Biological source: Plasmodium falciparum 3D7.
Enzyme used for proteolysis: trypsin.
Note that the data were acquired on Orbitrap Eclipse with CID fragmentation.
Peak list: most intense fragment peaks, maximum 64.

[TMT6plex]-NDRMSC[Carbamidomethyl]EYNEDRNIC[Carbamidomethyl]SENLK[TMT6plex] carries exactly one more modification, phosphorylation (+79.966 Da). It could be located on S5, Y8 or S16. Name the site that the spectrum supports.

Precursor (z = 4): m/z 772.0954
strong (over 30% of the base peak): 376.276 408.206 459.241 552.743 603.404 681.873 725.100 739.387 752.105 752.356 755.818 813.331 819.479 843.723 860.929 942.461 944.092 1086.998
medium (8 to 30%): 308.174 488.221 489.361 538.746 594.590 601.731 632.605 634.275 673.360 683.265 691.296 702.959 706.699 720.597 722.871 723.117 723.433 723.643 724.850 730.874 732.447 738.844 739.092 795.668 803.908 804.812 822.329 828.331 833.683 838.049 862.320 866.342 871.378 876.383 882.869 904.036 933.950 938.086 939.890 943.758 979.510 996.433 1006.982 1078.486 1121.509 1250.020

Site = S5; peptide = [TMT6plex]-NDRMS[Phospho]C[Carbamidomethyl]EYNEDRNIC[Carbamidomethyl]SENLK[TMT6plex]. b7++ at 601.731, y13++ at 942.461 and y15++ at 1086.998 can be explained by S5 but not by Y8. Agreement with y9++ at 681.873, y13++ at 942.461 and y15++ at 1086.998 is found for S5 but not for S16.

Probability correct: 0.98
Ions assigned:
y1+: 376.28
y2+: 489.36
y3+: 603.40
y4+: 732.45
y5+: 819.48
y6+: 979.51
y9++: 681.87
y10++: 739.39
y11++: 803.91
y12++: 860.93
y13++: 942.46
y14++: 1006.98
y15++: 1087.00
y18+++: 876.38
b2+: 459.24
b3++: 308.17
b7++: 601.73
b8++: 683.27
b10++: 804.81
b11++: 862.32
b14+++: 702.96
b17+++: 828.33
b18+++: 866.34
b19+++: 904.04
y9-NH3++: 673.36
y10-NH3++: 730.87
y13-NH3++: 933.95
y15-NH3++: 1078.49
y16-H3PO4++: 1121.51
b5-H3PO4++: 408.21
b6-H3PO4++: 488.22
b7-H3PO4++: 552.74
b8-H3PO4++: 634.28
b9-H3PO4++: 691.30
b10-H3PO4++: 755.82
b11-H3PO4++: 813.33
b18-H3PO4++: 1250.02